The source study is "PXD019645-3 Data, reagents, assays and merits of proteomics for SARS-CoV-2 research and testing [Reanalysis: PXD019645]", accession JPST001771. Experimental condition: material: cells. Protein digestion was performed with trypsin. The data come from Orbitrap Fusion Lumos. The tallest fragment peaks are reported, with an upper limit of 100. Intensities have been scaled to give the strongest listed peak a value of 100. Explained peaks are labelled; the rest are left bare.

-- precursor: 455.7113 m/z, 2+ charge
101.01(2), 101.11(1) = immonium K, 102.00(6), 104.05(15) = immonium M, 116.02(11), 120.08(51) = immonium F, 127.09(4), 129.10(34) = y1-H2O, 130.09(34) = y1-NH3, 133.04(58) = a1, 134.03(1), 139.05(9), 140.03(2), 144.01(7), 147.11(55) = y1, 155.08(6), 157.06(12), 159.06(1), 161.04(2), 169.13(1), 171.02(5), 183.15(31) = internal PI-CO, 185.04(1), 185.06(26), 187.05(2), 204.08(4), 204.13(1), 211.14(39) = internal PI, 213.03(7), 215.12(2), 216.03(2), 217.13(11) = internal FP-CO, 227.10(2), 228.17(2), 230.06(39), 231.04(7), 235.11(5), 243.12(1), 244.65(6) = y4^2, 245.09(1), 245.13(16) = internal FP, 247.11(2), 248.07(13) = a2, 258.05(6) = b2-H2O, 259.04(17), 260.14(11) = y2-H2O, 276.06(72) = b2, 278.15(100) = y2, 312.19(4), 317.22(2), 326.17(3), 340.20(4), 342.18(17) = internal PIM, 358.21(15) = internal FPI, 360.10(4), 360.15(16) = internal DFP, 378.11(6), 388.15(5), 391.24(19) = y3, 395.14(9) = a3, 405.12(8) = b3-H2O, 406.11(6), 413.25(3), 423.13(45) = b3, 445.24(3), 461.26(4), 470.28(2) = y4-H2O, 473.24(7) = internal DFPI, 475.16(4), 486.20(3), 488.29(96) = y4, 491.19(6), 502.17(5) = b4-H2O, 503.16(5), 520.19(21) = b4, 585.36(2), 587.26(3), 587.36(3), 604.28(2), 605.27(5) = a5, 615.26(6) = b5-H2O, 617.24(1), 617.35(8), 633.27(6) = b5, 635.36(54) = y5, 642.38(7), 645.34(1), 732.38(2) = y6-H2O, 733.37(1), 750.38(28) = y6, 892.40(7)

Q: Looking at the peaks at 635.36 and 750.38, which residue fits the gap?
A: The observed gap, 115.02, agrees with the residue mass of aspartate (D), 115.03.

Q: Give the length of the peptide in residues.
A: Peptide length = 7 residues.

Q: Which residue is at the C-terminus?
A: K, lysine.

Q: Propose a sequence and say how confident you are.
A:
- C[+57.0215]DFPIMK (prob. 0.99)

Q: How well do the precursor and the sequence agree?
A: m/z (calc) = 455.7117; error = -0.9 ppm.

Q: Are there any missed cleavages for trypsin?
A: Missed sites: 0.